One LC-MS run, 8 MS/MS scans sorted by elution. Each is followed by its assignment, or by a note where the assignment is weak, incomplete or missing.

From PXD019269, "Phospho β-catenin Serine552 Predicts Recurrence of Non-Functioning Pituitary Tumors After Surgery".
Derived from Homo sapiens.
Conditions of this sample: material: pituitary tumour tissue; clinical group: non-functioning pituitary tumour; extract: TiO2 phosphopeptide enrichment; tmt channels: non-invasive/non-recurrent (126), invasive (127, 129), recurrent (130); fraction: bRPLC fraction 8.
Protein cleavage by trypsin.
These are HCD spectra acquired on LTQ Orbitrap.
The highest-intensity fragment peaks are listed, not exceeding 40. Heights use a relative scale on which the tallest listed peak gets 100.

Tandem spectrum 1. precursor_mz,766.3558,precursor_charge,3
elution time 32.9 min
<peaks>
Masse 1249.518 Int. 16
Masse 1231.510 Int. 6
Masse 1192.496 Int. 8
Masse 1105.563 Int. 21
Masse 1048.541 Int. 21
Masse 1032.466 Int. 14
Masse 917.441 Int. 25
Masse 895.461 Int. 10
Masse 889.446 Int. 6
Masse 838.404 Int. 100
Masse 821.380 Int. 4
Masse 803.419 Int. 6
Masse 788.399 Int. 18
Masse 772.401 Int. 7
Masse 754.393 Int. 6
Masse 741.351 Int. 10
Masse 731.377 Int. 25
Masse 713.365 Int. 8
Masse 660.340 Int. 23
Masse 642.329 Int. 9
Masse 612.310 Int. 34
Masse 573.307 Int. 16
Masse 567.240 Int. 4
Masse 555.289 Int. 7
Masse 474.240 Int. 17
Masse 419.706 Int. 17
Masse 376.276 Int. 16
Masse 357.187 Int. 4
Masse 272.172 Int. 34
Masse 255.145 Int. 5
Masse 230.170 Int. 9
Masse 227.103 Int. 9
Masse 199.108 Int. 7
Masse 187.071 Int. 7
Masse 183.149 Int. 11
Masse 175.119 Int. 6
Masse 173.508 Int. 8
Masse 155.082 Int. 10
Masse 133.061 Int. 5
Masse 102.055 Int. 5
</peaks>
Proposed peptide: (tmt)-EDVSAGEDC(cam)GPLPEGGPEPR
Conf.: high
Competing matches: nothing close
PTMs: a TMT 6/10/11-plex tag on the N-terminus and carbamidomethylation on C9
Formula: C92[13C]4H150N25[15N]O37S
From protein: Pro-opiomelanocortin (POMC, P01189)
Protein positions: 105-124
Stretches of unproven order: E1-D2, P11-L12, G16-E18
Peak assignments:
<peaks>
Masse 1249.518 Int. 16 b10
Masse 1231.510 Int. 6 b10-18
Masse 1192.496 Int. 8 b9
Masse 1105.563 Int. 21 y11
Masse 1048.541 Int. 21 y10
Masse 1032.466 Int. 14 b8
Masse 917.441 Int. 25 b7
Masse 895.461 Int. 10 unassigned
Masse 889.446 Int. 6 a7
Masse 838.404 Int. 100 y8
Masse 821.380 Int. 4 y8-17
Masse 803.419 Int. 6 unassigned
Masse 788.399 Int. 18 b6
Masse 772.401 Int. 7 unassigned
Masse 754.393 Int. 6 unassigned
Masse 741.351 Int. 10 y7
Masse 731.377 Int. 25 b5
Masse 713.365 Int. 8 b5-18
Masse 660.340 Int. 23 b4
Masse 642.329 Int. 9 b4-18
Masse 612.310 Int. 34 y6
Masse 573.307 Int. 16 b3
Masse 567.240 Int. 4 internal PEGGPE
Masse 555.289 Int. 7 y5
Masse 474.240 Int. 17 b2
Masse 419.706 Int. 17 y8(2+)
Masse 376.276 Int. 16 unassigned
Masse 357.187 Int. 4 unassigned
Masse 272.172 Int. 34 y2
Masse 255.145 Int. 5 y2-17
Masse 230.170 Int. 9 tag ion
Masse 227.103 Int. 9 internal PE
Masse 199.108 Int. 7 internal PE-28
Masse 187.071 Int. 7 internal GE
Masse 183.149 Int. 11 unassigned
Masse 175.119 Int. 6 y1
Masse 173.508 Int. 8 unassigned
Masse 155.082 Int. 10 internal GP
Masse 133.061 Int. 5 unassigned
Masse 102.055 Int. 5 immonium E
</peaks>

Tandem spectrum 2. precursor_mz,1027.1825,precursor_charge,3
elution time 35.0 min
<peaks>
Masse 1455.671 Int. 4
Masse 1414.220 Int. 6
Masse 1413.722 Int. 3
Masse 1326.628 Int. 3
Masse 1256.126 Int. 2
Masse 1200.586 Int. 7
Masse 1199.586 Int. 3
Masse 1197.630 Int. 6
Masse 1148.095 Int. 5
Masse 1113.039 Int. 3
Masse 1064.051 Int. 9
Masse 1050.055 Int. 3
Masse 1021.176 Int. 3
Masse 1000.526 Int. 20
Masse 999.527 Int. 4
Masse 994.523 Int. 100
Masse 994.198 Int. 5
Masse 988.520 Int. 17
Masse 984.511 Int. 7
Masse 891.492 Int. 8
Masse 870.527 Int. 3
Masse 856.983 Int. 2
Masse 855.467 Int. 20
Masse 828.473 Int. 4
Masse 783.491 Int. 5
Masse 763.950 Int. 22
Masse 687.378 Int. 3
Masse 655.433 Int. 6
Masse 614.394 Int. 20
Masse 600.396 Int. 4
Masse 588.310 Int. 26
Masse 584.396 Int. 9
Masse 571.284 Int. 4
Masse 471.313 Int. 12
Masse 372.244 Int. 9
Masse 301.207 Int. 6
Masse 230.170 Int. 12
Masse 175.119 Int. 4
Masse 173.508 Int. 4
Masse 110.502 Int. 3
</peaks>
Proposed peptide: (tmt)-AAVLAQSK(tmt)PSDEGS(ph)SEEPAVPSGTAR
Conf.: high
Competing matches: nothing close
PTMs: a TMT 6/10/11-plex tag on the N-terminus, a TMT 6/10/11-plex tag on K8 and phosphorylation on S14
Formula: C121[13C]8H214N33[15N]2O49P
From protein: Rho GTPase-activating protein 36 (ARHGAP36, Q6ZRI8)
Protein positions: 484-509
Stretches of unproven order: P9-D11, S15-E16, P18-A19, P21-A25
Peak assignments:
<peaks>
Masse 1455.671 Int. 4 y15-98
Masse 1414.220 Int. 6 unassigned
Masse 1413.722 Int. 3 unassigned
Masse 1326.628 Int. 3 y14-98
Masse 1256.126 Int. 2 y23-98(2+)
Masse 1200.586 Int. 7 y12
Masse 1199.586 Int. 3 y22-98(2+)
Masse 1197.630 Int. 6 b20-98(2+)
Masse 1148.095 Int. 5 b19-98(2+)
Masse 1113.039 Int. 3 b17(2+)
Masse 1064.051 Int. 9 b17-98(2+)
Masse 1050.055 Int. 3 unassigned
Masse 1021.176 Int. 3 precursor-18(3+)
Masse 1000.526 Int. 20 unassigned
Masse 999.527 Int. 4 b16-98(2+)
Masse 994.523 Int. 100 precursor-98(3+)
Masse 994.198 Int. 5 unassigned
Masse 988.520 Int. 17 unassigned
Masse 984.511 Int. 7 y10
Masse 891.492 Int. 8 b14-98(2+)
Masse 870.527 Int. 3 b7
Masse 856.983 Int. 2 b13(2+)
Masse 855.467 Int. 20 y9
Masse 828.473 Int. 4 b12(2+)
Masse 783.491 Int. 5 b6
Masse 763.950 Int. 22 b11(2+)
Masse 687.378 Int. 3 y7
Masse 655.433 Int. 6 b5
Masse 614.394 Int. 20 b8(2+)
Masse 600.396 Int. 4 unassigned
Masse 588.310 Int. 26 y6
Masse 584.396 Int. 9 b4
Masse 571.284 Int. 4 y6-17
Masse 471.313 Int. 12 b3
Masse 372.244 Int. 9 b2
Masse 301.207 Int. 6 b1
Masse 230.170 Int. 12 tag ion
Masse 175.119 Int. 4 y1
Masse 173.508 Int. 4 unassigned
Masse 110.502 Int. 3 unassigned
</peaks>

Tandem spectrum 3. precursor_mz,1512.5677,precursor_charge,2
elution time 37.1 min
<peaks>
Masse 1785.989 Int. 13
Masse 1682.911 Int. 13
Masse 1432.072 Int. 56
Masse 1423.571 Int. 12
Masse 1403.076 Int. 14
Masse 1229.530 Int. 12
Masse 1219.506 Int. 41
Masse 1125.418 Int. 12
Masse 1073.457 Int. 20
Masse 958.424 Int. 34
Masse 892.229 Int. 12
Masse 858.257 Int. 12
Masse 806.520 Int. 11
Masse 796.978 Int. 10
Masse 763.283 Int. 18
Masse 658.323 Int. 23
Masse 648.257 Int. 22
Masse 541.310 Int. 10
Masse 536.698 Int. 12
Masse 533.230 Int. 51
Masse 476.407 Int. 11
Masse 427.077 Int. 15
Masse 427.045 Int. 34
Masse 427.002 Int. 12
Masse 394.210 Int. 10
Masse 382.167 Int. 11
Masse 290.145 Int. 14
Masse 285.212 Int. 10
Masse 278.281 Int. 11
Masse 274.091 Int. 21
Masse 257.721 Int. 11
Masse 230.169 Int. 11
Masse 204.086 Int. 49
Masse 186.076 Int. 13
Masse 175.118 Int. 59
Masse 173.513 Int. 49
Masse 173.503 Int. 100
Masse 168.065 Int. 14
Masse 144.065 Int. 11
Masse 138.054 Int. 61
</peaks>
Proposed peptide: (tmt)-M(ox)ES(ph)EGGADDSAEEGDLLDDDDNEDR
Conf.: medium
Competing matches: (tmt)-M(ox)ESEGGADDS(ph)AEEGDLLDDDDNEDR - very low
The peaks do not settle the modification site.
From protein: Heterogeneous nuclear ribonucleoproteins C1/C2 (HNRNPC, P07910)
Protein positions: 251-275
Peak assignments, assuming the first:
<peaks>
Masse 1785.989 Int. 13 unassigned
Masse 1682.911 Int. 13 unassigned
Masse 1432.072 Int. 56 unassigned
Masse 1423.571 Int. 12 unassigned
Masse 1403.076 Int. 14 unassigned
Masse 1229.530 Int. 12 unassigned
Masse 1219.506 Int. 41 y10
Masse 1125.418 Int. 12 unassigned
Masse 1073.457 Int. 20 unassigned
Masse 958.424 Int. 34 unassigned
Masse 892.229 Int. 12 unassigned
Masse 858.257 Int. 12 unassigned
Masse 806.520 Int. 11 unassigned
Masse 796.978 Int. 10 unassigned
Masse 763.283 Int. 18 y6
Masse 658.323 Int. 23 unassigned
Masse 648.257 Int. 22 y5
Masse 541.310 Int. 10 unassigned
Masse 536.698 Int. 12 unassigned
Masse 533.230 Int. 51 y4
Masse 476.407 Int. 11 unassigned
Masse 427.077 Int. 15 unassigned
Masse 427.045 Int. 34 unassigned
Masse 427.002 Int. 12 unassigned
Masse 394.210 Int. 10 unassigned
Masse 382.167 Int. 11 unassigned
Masse 290.145 Int. 14 y2
Masse 285.212 Int. 10 unassigned
Masse 278.281 Int. 11 unassigned
Masse 274.091 Int. 21 unassigned
Masse 257.721 Int. 11 unassigned
Masse 230.169 Int. 11 tag ion
Masse 204.086 Int. 49 unassigned
Masse 186.076 Int. 13 unassigned
Masse 175.118 Int. 59 y1
Masse 173.513 Int. 49 unassigned
Masse 173.503 Int. 100 unassigned
Masse 168.065 Int. 14 unassigned
Masse 144.065 Int. 11 unassigned
Masse 138.054 Int. 61 unassigned
</peaks>

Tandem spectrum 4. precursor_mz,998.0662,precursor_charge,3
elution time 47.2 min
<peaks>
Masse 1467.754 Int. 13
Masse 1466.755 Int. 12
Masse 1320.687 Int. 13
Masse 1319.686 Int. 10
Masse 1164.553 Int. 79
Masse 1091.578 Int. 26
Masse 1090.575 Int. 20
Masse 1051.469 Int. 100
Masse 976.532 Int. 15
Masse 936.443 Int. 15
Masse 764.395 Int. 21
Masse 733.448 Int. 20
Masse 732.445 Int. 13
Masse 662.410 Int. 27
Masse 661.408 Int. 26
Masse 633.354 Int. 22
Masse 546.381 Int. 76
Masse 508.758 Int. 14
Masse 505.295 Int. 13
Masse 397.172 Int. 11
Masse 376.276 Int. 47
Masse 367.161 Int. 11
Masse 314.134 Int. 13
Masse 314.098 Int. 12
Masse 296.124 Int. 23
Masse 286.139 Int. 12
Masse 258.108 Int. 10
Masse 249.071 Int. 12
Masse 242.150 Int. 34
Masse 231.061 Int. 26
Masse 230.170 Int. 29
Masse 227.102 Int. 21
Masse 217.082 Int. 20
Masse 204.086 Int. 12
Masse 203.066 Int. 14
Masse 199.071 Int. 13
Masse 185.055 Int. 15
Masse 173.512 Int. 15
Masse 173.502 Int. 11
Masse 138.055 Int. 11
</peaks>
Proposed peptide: (tmt)-FQQMGDDLPESASESTEESDSEDDD
Conf.: fairly high
Competing matches: nothing close
PTMs: a TMT 6/10/11-plex tag on the N-terminus
Formula: C116[13C]4H179N28[15N]O58S
From protein: mRNA turnover protein 4 homolog (MRTO4, Q9UKD2)
Protein positions: 215-239
Stretches of unproven order: F1-Q2, G5-D6, P9-D23
Peak assignments:
<peaks>
Masse 1467.754 Int. 13 unassigned
Masse 1466.755 Int. 12 unassigned
Masse 1320.687 Int. 13 unassigned
Masse 1319.686 Int. 10 unassigned
Masse 1164.553 Int. 79 b8
Masse 1091.578 Int. 26 unassigned
Masse 1090.575 Int. 20 unassigned
Masse 1051.469 Int. 100 b7
Masse 976.532 Int. 15 unassigned
Masse 936.443 Int. 15 b6
Masse 764.395 Int. 21 b4
Masse 733.448 Int. 20 unassigned
Masse 732.445 Int. 13 unassigned
Masse 662.410 Int. 27 unassigned
Masse 661.408 Int. 26 unassigned
Masse 633.354 Int. 22 b3
Masse 546.381 Int. 76 unassigned
Masse 508.758 Int. 14 unassigned
Masse 505.295 Int. 13 b2
Masse 397.172 Int. 11 unassigned
Masse 376.276 Int. 47 unassigned
Masse 367.161 Int. 11 unassigned
Masse 314.134 Int. 13 internal PES
Masse 314.098 Int. 12 unassigned
Masse 296.124 Int. 23 internal PES-18
Masse 286.139 Int. 12 unassigned
Masse 258.108 Int. 10 unassigned
Masse 249.071 Int. 12 y2
Masse 242.150 Int. 34 unassigned
Masse 231.061 Int. 26 y2-18
Masse 230.170 Int. 29 tag ion
Masse 227.102 Int. 21 unassigned
Masse 217.082 Int. 20 unassigned
Masse 204.086 Int. 12 unassigned
Masse 203.066 Int. 14 unassigned
Masse 199.071 Int. 13 unassigned
Masse 185.055 Int. 15 unassigned
Masse 173.512 Int. 15 unassigned
Masse 173.502 Int. 11 unassigned
Masse 138.055 Int. 11 unassigned
</peaks>

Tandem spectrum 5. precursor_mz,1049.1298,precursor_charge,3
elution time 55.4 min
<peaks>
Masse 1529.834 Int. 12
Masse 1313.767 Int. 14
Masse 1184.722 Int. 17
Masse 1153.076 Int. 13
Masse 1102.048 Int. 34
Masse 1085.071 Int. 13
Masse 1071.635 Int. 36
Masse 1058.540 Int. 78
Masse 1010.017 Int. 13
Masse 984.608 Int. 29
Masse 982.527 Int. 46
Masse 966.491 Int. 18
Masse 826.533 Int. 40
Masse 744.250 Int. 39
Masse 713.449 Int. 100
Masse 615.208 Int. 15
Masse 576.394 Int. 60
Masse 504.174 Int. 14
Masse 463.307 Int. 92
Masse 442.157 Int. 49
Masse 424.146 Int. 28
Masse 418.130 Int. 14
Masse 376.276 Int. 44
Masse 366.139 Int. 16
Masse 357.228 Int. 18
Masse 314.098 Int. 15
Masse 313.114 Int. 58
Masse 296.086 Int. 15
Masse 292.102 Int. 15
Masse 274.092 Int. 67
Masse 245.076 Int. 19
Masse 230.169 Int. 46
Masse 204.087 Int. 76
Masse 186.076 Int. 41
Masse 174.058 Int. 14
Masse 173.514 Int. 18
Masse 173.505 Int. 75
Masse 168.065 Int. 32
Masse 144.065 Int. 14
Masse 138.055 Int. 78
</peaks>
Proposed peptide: (ac)-MEDS(ph)QETSPSSNNSSEELSSALHLSK(tmt)
Conf.: fairly high
Competing matches: (ac)-MEDSQETS(ph)PSSNNSSEELSSALHLSK(tmt) - very low
The peaks do not settle the modification site.
PTMs: acetylation on the N-terminus, phosphorylation on S4 and a TMT 6/10/11-plex tag on K26
Formula: C121[13C]4H203N33[15N]O56PS
From protein: N-terminal EF-hand calcium-binding protein 1 (NECAB1, Q8N987)
Protein positions: 1-26
Stretches of unproven order: E2-D3, S4-T7, S11-S14, S15-E16, S20-A21
Peak assignments, assuming the first:
<peaks>
Masse 1529.834 Int. 12 y12
Masse 1313.767 Int. 14 y10
Masse 1184.722 Int. 17 y9
Masse 1153.076 Int. 13 unassigned
Masse 1102.048 Int. 34 y19(2+)
Masse 1085.071 Int. 13 unassigned
Masse 1071.635 Int. 36 y8
Masse 1058.540 Int. 78 y18(2+)
Masse 1010.017 Int. 13 y17(2+)
Masse 984.608 Int. 29 y7
Masse 982.527 Int. 46 unassigned
Masse 966.491 Int. 18 y16(2+)
Masse 826.533 Int. 40 y5
Masse 744.250 Int. 39 b6-98
Masse 713.449 Int. 100 y4
Masse 615.208 Int. 15 b5-98
Masse 576.394 Int. 60 y3
Masse 504.174 Int. 14 unassigned
Masse 463.307 Int. 92 y2
Masse 442.157 Int. 49 unassigned
Masse 424.146 Int. 28 unassigned
Masse 418.130 Int. 14 b3
Masse 376.276 Int. 44 y1
Masse 366.139 Int. 16 unassigned
Masse 357.228 Int. 18 y4(2+)
Masse 314.098 Int. 15 unassigned
Masse 313.114 Int. 58 unassigned
Masse 296.086 Int. 15 unassigned
Masse 292.102 Int. 15 unassigned
Masse 274.092 Int. 67 unassigned
Masse 245.076 Int. 19 internal ED
Masse 230.169 Int. 46 tag ion
Masse 204.087 Int. 76 unassigned
Masse 186.076 Int. 41 unassigned
Masse 174.058 Int. 14 b1
Masse 173.514 Int. 18 unassigned
Masse 173.505 Int. 75 unassigned
Masse 168.065 Int. 32 unassigned
Masse 144.065 Int. 14 unassigned
Masse 138.055 Int. 78 unassigned
</peaks>

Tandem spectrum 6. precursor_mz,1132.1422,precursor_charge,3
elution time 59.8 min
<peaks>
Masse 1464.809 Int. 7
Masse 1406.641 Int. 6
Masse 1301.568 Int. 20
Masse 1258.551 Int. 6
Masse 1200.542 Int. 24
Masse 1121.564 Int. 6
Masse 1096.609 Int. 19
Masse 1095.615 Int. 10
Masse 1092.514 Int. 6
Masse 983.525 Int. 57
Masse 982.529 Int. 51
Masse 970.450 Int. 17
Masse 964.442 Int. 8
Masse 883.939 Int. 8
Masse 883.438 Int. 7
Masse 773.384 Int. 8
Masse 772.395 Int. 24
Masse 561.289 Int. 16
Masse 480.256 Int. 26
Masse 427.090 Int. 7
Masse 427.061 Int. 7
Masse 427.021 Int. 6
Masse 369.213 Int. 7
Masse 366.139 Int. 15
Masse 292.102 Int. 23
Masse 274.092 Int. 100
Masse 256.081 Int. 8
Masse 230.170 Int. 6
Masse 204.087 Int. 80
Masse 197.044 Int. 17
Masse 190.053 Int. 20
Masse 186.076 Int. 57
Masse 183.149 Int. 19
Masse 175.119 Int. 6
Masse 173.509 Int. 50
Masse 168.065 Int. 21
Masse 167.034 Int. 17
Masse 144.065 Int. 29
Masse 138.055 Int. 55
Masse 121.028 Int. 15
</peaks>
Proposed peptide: (ac)-M(ox)DT(ph)PPLSDSESESDESLVTDRELQDAFSR
Conf.: fairly high
Competing matches: nothing close
PTMs: acetylation on the N-terminus, oxidation on M1 and phosphorylation on T3
Formula: C135H213N36O62PS
From protein: Probable rRNA-processing protein EBP2 (EBNA1BP2, Q99848)
Protein positions: 1-29
Stretches of unproven order: D2-T3, P5-L6, S7-D8, S9-E10, S11-D14, E15-D20, R21-D25, A26-S28
Peak assignments:
<peaks>
Masse 1464.809 Int. 7 unassigned
Masse 1406.641 Int. 6 y25(2+)
Masse 1301.568 Int. 20 y23(2+)
Masse 1258.551 Int. 6 unassigned
Masse 1200.542 Int. 24 y21(2+)
Masse 1121.564 Int. 6 y9
Masse 1096.609 Int. 19 unassigned
Masse 1095.615 Int. 10 unassigned
Masse 1092.514 Int. 6 y19(2+)
Masse 983.525 Int. 57 unassigned
Masse 982.529 Int. 51 unassigned
Masse 970.450 Int. 17 y26(3+)
Masse 964.442 Int. 8 unassigned
Masse 883.939 Int. 8 y15(2+) 13C
Masse 883.438 Int. 7 y15(2+)
Masse 773.384 Int. 8 unassigned
Masse 772.395 Int. 24 unassigned
Masse 561.289 Int. 16 y9(2+)
Masse 480.256 Int. 26 y4
Masse 427.090 Int. 7 unassigned
Masse 427.061 Int. 7 unassigned
Masse 427.021 Int. 6 unassigned
Masse 369.213 Int. 7 unassigned
Masse 366.139 Int. 15 unassigned
Masse 292.102 Int. 23 unassigned
Masse 274.092 Int. 100 unassigned
Masse 256.081 Int. 8 unassigned
Masse 230.170 Int. 6 unassigned
Masse 204.087 Int. 80 unassigned
Masse 197.044 Int. 17 unassigned
Masse 190.053 Int. 20 b1
Masse 186.076 Int. 57 unassigned
Masse 183.149 Int. 19 unassigned
Masse 175.119 Int. 6 y1
Masse 173.509 Int. 50 unassigned
Masse 168.065 Int. 21 unassigned
Masse 167.034 Int. 17 unassigned
Masse 144.065 Int. 29 unassigned
Masse 138.055 Int. 55 unassigned
Masse 121.028 Int. 15 unassigned
</peaks>

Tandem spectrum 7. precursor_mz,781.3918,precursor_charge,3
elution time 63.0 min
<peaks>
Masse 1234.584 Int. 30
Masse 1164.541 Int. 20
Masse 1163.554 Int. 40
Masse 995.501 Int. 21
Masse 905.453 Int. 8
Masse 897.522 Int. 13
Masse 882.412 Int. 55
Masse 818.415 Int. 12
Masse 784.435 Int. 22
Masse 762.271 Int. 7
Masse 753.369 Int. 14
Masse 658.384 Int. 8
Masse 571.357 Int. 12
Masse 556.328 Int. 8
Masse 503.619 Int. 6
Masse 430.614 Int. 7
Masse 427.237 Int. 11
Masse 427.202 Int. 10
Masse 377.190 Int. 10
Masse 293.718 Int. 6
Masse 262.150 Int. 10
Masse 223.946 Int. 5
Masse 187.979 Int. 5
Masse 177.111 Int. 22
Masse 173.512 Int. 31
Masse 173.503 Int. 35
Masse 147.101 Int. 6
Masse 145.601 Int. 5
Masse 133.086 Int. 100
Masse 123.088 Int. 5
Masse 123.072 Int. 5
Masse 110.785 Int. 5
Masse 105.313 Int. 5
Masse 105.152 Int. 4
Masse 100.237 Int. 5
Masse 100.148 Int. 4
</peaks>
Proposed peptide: (tmt)-SGS(ph)IVELIAGGGSSC(cam)SPVLSR
Conf.: low
Competing matches: (tmt)-S(ph)GSIVELIAGGGSSC(cam)SPVLSR - low
The peaks do not settle the modification site.
From protein: Huntingtin (HTT, P42858)
Protein positions: 417-437
Peak assignments, assuming the first:
<peaks>
Masse 1234.584 Int. 30 y13
Masse 1164.541 Int. 20 unassigned
Masse 1163.554 Int. 40 y12
Masse 995.501 Int. 21 b7
Masse 905.453 Int. 8 y8
Masse 897.522 Int. 13 b7-98
Masse 882.412 Int. 55 b6
Masse 818.415 Int. 12 y7
Masse 784.435 Int. 22 b6-98
Masse 762.271 Int. 7 unassigned
Masse 753.369 Int. 14 b5
Masse 658.384 Int. 8 y6
Masse 571.357 Int. 12 y5
Masse 556.328 Int. 8 b4-98
Masse 503.619 Int. 6 unassigned
Masse 430.614 Int. 7 unassigned
Masse 427.237 Int. 11 unassigned
Masse 427.202 Int. 10 unassigned
Masse 377.190 Int. 10 unassigned
Masse 293.718 Int. 6 unassigned
Masse 262.150 Int. 10 y2
Masse 223.946 Int. 5 unassigned
Masse 187.979 Int. 5 unassigned
Masse 177.111 Int. 22 unassigned
Masse 173.512 Int. 31 unassigned
Masse 173.503 Int. 35 unassigned
Masse 147.101 Int. 6 unassigned
Masse 145.601 Int. 5 unassigned
Masse 133.086 Int. 100 unassigned
Masse 123.088 Int. 5 unassigned
Masse 123.072 Int. 5 unassigned
Masse 110.785 Int. 5 unassigned
Masse 105.313 Int. 5 unassigned
Masse 105.152 Int. 4 unassigned
Masse 100.237 Int. 5 unassigned
Masse 100.148 Int. 4 unassigned
</peaks>

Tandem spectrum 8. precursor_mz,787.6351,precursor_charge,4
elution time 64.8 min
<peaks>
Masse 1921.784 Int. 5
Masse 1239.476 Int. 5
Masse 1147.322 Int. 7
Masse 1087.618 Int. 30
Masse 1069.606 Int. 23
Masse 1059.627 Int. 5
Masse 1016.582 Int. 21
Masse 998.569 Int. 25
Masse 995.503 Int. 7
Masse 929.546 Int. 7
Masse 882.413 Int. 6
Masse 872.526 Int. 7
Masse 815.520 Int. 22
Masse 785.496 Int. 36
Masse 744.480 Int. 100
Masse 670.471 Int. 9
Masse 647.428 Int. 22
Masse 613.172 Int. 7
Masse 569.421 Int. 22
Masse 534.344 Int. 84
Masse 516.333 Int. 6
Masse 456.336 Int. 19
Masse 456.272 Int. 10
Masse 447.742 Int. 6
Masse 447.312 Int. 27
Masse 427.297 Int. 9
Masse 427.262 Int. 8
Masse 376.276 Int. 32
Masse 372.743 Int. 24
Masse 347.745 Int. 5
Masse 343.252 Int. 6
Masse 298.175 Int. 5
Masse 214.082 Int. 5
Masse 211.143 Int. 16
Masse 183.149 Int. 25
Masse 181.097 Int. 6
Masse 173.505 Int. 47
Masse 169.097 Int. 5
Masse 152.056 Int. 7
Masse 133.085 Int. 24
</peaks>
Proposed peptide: (tmt)-LILTDSGSAPTFC(cam)S(ph)DDEDVAPLSAK(tmt)
Conf.: medium
Competing matches: (tmt)-LILTDSGSAPT(ph)FC(cam)SDDEDVAPLSAK(tmt) - very low
The peaks do not settle the modification site.
From protein: Protein FAM193A (FAM193A, P78312)
Protein positions: 280-304
Peak assignments, assuming the first:
<peaks>
Masse 1921.784 Int. 5 unassigned
Masse 1239.476 Int. 5 unassigned
Masse 1147.322 Int. 7 unassigned
Masse 1087.618 Int. 30 b9
Masse 1069.606 Int. 23 b9-18
Masse 1059.627 Int. 5 a9
Masse 1016.582 Int. 21 b8
Masse 998.569 Int. 25 b8-18
Masse 995.503 Int. 7 unassigned
Masse 929.546 Int. 7 b7
Masse 882.413 Int. 6 unassigned
Masse 872.526 Int. 7 b6
Masse 815.520 Int. 22 y6
Masse 785.496 Int. 36 b5
Masse 744.480 Int. 100 y5
Masse 670.471 Int. 9 b4
Masse 647.428 Int. 22 y4
Masse 613.172 Int. 7 unassigned
Masse 569.421 Int. 22 b3
Masse 534.344 Int. 84 y3
Masse 516.333 Int. 6 y3-18
Masse 456.336 Int. 19 b2
Masse 456.272 Int. 10 unassigned
Masse 447.742 Int. 6 unassigned
Masse 447.312 Int. 27 y2
Masse 427.297 Int. 9 unassigned
Masse 427.262 Int. 8 unassigned
Masse 376.276 Int. 32 y1
Masse 372.743 Int. 24 y5(2+)
Masse 347.745 Int. 5 unassigned
Masse 343.252 Int. 6 b1
Masse 298.175 Int. 5 internal PLS
Masse 214.082 Int. 5 unassigned
Masse 211.143 Int. 16 internal PL
Masse 183.149 Int. 25 internal PL-28
Masse 181.097 Int. 6 unassigned
Masse 173.505 Int. 47 unassigned
Masse 169.097 Int. 5 internal AP
Masse 152.056 Int. 7 unassigned
Masse 133.085 Int. 24 unassigned
</peaks>